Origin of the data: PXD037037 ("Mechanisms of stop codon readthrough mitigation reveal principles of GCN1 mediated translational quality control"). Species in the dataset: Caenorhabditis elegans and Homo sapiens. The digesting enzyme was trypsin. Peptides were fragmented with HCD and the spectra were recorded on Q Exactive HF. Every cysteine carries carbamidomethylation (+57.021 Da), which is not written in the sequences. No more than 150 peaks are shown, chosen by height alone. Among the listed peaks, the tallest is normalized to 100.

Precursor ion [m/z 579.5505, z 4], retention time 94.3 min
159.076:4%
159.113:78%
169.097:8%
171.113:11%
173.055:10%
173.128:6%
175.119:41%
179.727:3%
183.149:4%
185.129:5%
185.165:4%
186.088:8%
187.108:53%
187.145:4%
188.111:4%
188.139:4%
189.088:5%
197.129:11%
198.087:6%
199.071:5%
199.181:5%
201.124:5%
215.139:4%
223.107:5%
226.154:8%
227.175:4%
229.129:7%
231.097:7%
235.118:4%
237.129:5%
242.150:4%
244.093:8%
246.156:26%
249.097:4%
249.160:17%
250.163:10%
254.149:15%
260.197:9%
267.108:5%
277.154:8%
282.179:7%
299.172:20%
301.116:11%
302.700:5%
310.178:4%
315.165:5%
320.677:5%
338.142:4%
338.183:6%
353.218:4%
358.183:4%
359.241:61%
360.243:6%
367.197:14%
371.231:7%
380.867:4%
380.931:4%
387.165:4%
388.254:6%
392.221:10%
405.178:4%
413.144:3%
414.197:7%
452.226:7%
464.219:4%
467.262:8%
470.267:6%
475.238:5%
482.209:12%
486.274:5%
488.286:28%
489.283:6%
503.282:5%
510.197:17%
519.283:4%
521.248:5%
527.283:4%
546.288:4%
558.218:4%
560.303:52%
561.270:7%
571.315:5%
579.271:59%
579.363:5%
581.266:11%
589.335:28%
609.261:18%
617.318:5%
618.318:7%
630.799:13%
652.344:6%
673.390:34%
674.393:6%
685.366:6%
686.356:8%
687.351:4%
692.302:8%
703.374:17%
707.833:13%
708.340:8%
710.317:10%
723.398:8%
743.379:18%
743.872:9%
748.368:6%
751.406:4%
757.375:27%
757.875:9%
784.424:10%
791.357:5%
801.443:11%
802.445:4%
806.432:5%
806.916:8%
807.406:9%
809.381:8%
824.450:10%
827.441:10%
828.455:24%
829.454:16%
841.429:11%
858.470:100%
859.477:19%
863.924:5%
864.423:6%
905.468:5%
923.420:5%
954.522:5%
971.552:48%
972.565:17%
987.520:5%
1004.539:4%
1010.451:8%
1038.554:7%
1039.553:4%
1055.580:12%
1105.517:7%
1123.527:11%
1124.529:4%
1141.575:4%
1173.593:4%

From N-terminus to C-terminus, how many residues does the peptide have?
It has 22 residues.

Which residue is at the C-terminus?
R, that is, arginine.

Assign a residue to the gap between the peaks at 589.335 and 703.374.
For a gap of 114.039, the match is asparagine (N), with residue mass 114.043.

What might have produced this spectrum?
#1 DGAEHVTVNSLHPGVVNTELAR | very strong, 99%

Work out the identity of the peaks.
m/z 173.055: b(2)
m/z 175.119: y(1)
m/z 229.129: y(2)-NH3
m/z 244.093: b(3)
m/z 246.156: y(2)
m/z 254.149: int(PGV)
m/z 315.165: int(TVN)
m/z 338.183: int(HVT)
m/z 353.218: int(PGVV)
m/z 359.241: y(3)
m/z 360.243: y(3) M+1
m/z 452.226: int(NSLH)
m/z 467.262: int(PGVVN)
m/z 470.267: y(4)-H2O
m/z 488.286: y(4)
m/z 510.197: b(5)
m/z 519.283: y(10)-H2O(2+)
m/z 571.315: y(5)-H2O
m/z 581.266: a(6)
m/z 589.335: y(5)
m/z 609.261: b(6)
m/z 630.799: b(12)(2+)
m/z 685.366: y(6)-H2O
m/z 686.356: y(6)-NH3
m/z 692.302: b(7)-H2O
m/z 703.374: y(6)
m/z 707.833: b(14)(2+)
m/z 708.340: b(14)(2+) M+1
m/z 710.317: b(7)
m/z 748.368: b(15)-H2O(2+)
m/z 757.375: b(15)(2+)
m/z 757.875: b(15)(2+) M+1
m/z 784.424: y(7)-H2O
m/z 791.357: b(8)-H2O
m/z 806.916: b(16)(2+)
m/z 809.381: b(8)
m/z 863.924: b(17)(2+)
m/z 864.423: b(17)(2+) M+1
m/z 923.420: b(9)
m/z 1010.451: b(10)
m/z 1038.554: y(10)-NH3
m/z 1039.553: y(10)-NH3 M+1
m/z 1055.580: y(10)
m/z 1105.517: b(11)-H2O
m/z 1123.527: b(11)
m/z 1124.529: b(11) M+1

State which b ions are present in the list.
b2, b3, b5, b6, b7, b8, b9, b10, b11, b12, b14, b15, b16 and b17.

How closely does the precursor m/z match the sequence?
The calculated m/z equals 579.5489; accordingly, the error equals +2.7 ppm.

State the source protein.
DeHydrogenases, Short chain (dhs-22, Q9XVS9, Caenorhabditis elegans), residues 231 to 252.

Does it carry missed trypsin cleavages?
None were missed.